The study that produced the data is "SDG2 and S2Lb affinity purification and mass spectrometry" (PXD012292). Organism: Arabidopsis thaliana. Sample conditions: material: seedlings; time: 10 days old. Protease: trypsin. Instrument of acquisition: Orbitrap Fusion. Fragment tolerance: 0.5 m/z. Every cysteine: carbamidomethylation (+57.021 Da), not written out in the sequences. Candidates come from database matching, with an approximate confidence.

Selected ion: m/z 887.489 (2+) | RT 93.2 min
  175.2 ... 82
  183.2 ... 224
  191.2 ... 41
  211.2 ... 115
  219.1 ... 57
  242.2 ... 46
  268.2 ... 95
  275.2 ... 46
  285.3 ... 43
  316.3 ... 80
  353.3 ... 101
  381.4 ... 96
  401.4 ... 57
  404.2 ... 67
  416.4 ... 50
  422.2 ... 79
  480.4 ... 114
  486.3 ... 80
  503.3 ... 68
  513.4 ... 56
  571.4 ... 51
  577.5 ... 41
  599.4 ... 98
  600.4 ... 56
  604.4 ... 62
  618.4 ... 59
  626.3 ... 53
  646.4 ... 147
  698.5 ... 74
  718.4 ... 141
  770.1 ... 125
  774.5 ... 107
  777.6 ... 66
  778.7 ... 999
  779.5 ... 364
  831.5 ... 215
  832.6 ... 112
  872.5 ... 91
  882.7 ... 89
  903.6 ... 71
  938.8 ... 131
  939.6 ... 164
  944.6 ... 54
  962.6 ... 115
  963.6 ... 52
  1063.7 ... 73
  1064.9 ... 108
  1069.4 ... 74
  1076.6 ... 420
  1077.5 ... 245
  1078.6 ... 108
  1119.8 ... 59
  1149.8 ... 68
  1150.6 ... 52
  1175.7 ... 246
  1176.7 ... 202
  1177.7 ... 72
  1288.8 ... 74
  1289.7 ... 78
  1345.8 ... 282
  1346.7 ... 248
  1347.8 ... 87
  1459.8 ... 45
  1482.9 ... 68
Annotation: y1 = 175.2 | y4 = 416.4 | y5 = 503.3 | y6 = 604.4 | y7 = 718.4 | y8 = 831.5 | y9 = 962.6 | y10 = 1076.6 | y11 = 1175.7 | y12 = 1288.8 | y13 = 1345.8 | y15²⁺ = 778.7 | b2 = 219.1 | b3 = 316.3 | b6 = 599.4 | b7 = 698.5 | y9-H2O = 944.6 | a2 = 191.2 | a4 = 401.4 | a6 = 571.4 | y8 M+1 = 832.6 | y9 M+1 = 963.6 | y10 M+1 = 1077.5 | y11 M+1 = 1176.7 | y13 M+1 = 1346.7
Possible sequences:
#1 FAPIGLVNMLNTSGAIR (prob. 99%)
Modifications: none
Theoretical neutral mass: 1772.9607 Da
Intensity explained: 53%
Backbone bonds with an ion: 13 of 16
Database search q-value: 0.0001
Precursor neutral mass: 1772.963 Da